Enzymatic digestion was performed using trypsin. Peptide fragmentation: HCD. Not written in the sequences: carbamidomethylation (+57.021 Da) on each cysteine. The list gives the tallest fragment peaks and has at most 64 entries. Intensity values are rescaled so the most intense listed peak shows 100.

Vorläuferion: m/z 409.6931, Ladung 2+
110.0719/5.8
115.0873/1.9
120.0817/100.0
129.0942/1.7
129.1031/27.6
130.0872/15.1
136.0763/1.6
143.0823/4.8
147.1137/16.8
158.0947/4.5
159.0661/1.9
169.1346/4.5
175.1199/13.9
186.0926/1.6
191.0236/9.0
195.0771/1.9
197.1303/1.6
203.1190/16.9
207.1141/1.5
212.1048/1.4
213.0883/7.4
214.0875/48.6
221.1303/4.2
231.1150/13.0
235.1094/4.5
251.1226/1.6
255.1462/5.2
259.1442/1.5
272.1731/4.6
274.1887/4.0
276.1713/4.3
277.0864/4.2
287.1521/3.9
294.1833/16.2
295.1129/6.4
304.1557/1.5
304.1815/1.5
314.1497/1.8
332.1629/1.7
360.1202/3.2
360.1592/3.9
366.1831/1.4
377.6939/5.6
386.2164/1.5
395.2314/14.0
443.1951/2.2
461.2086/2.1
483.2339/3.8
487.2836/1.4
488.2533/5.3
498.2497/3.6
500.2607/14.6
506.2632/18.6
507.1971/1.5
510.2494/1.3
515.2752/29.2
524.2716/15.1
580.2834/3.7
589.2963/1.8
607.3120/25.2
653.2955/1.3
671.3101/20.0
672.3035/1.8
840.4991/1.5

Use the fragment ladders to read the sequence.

Precursor (2+) at m/z 409.6931: neutral mass 817.372 Da.

y fragments, read from the C-terminus, starting with one water and one proton (19.018):
y1 147.1137: +128.0959 = K
y2 294.1833: +147.0696 = F
y3 395.2314: +101.0481 = T
y4 524.2716: +129.0402 = E
y5 671.3101: +147.0385 = M(+15.99)
The last y ion falls 147.07 short of MH+, which corresponds to F

The peptide assignment is FM(ox)ETFK, for which the calculated mass is 817.368 Da.

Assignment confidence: very high
Annotation: 120.08 is F immonium | 129.10 is y1-H2O | 130.09 is y1-NH3 | 147.11 is y1 | 231.12 is b2-CH4SO | 276.17 is y2-H2O | 277.09 is int(M(ox)E) | 294.18 is y2 | 295.11 is b2 | 360.16 is b3-CH4SO | 377.69 is precursor-CH4SO^2 | 395.23 is y3 | 461.21 is b4-CH4SO | 506.26 is y4-H2O | 507.20 is b4-H2O | 524.27 is y4 | 607.31 is y5-CH4SO | 653.30 is y5-H2O | 671.31 is y5